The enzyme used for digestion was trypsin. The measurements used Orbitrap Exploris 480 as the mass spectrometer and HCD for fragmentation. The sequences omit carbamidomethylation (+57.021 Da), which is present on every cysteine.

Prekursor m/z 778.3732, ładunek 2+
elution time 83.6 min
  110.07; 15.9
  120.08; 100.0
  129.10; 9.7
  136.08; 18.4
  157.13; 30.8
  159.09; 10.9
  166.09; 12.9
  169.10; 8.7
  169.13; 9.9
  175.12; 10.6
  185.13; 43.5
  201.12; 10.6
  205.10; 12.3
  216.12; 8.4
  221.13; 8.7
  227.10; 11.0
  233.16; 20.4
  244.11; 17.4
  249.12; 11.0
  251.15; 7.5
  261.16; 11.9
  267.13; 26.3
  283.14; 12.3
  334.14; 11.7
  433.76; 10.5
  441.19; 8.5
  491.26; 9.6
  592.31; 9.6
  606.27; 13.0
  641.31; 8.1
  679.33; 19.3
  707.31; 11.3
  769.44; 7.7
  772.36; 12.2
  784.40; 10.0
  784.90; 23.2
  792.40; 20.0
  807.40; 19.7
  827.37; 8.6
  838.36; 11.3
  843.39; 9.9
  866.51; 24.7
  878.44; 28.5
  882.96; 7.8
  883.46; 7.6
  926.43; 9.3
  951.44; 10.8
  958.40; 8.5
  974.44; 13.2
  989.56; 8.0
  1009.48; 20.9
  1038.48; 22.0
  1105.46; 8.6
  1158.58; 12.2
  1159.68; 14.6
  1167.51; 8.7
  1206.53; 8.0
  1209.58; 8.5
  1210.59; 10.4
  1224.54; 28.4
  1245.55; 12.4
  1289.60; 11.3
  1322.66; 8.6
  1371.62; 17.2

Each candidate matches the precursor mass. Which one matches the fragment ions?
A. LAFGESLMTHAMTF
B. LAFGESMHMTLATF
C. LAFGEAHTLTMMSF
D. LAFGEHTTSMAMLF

The answer is A, LAFGESLMTHAMTF.

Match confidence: fairly high
Identified fragments: imm(F) at 120.08, b2 at 185.13, a2 at 157.13, y11 at 1224.54, y2 at 267.13, y9 at 1038.48, y12 at 1371.62, imm(H) at 110.07, y5 at 606.27, y1 at 166.09, internal FG at 205.10, internal FGE at 334.14, y7 at 838.36, y6 at 707.31, b12 at 1289.60, y2-H2O at 249.12, y8 at 951.44, internal SL at 201.12, y10 at 1167.51, internal MTHA at 441.19, y11-H2O at 1206.53